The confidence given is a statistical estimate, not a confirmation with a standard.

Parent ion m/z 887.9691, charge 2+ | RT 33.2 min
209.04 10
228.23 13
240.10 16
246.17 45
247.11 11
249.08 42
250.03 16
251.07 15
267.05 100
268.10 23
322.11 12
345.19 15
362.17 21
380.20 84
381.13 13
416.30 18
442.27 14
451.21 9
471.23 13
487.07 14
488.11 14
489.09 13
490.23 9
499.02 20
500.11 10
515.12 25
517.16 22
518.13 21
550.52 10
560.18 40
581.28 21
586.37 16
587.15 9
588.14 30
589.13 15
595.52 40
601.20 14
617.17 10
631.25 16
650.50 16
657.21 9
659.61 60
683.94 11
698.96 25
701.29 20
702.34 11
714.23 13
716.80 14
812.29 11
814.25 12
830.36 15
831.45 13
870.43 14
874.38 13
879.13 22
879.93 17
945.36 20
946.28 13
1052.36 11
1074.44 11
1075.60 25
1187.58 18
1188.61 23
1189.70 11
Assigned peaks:
246.17  y_2+
345.19  y_3+
515.12  y_5+
586.37  y_6+
657.21  y_7+
714.23  y_8+
874.38  y_9+
945.36  y_10+
1074.44  y_11+
1187.58  y_12+
267.05  b_2+
380.20  b_3+
517.16  b_4+
588.14  b_5+
701.29  b_6+
830.36  b_7+
595.52  b_11++
659.61  b_13++
249.08  b_2-H2O+
362.17  b_3-H2O+
499.02  b_4-H2O+
812.29  b_7-H2O+
560.18  a_5+ or b_10++
879.13  precursor-H2O++
381.13  b_3+ isotope
589.13  b_5+ isotope
702.34  b_6+ isotope
946.28  y_10+ isotope
Likeliest peptide: EHIHAIEAC(+57.02)GAAGLVVK (confident, 99%)
Chemical formula: C77H127N23O23S
Bonds covered: 14 of 16
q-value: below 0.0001
Protein match: Pyridoxal 5'-phosphate synthase subunit PdxT (pdxT, P37528)
Residues: 15-31
Species: Bacillus subtilis
Order not shown by the fragments: E1-H2, V16-K17

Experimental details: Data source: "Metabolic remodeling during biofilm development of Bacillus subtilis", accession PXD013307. Sample organism: Bacillus subtilis subsp. subtilis NCIB 3610 = ATCC 6051 = DSM 10. The sample: strain: NCIB 3610; material: pellicle biofilm cells; time: 32 h. Digestion was done with trypsin. Note that fragmentation was by HCD. Fragments were measured at unit resolution, so match them within 0.5 m/z.